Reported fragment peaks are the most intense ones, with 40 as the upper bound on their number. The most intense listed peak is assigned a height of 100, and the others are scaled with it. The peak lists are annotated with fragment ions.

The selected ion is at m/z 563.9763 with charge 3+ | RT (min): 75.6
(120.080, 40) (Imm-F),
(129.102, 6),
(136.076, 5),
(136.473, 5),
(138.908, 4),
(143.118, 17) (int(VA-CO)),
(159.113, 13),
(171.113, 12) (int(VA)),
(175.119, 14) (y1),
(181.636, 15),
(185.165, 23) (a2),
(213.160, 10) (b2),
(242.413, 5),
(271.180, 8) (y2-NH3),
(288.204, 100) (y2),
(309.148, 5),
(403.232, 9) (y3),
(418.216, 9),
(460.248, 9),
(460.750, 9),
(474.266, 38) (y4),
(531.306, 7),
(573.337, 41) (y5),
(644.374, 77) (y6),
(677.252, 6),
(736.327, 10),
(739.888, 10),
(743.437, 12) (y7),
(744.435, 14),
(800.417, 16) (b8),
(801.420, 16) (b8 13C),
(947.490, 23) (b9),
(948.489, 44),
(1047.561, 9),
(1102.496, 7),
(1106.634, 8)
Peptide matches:
1) VLDKEGTGFVAVADLR (prob. 0.99)
Modifications: none | Calculated mass: 1688.9097 Da | Matched intensity: 70% | Measured neutral mass: 1688.907 Da | Order taken from the database: V1-L2, D3-G8

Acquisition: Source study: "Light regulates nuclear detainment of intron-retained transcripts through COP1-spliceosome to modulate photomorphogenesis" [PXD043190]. Source species: Arabidopsis thaliana. Sample conditions: genotype: DCS3 overexpression (HA tag); treatment: immunoprecipitation bait DCS3 (HA tag). The proteins underwent trypsin digestion. Which instrument and fragmentation? Orbitrap Fusion and HCD.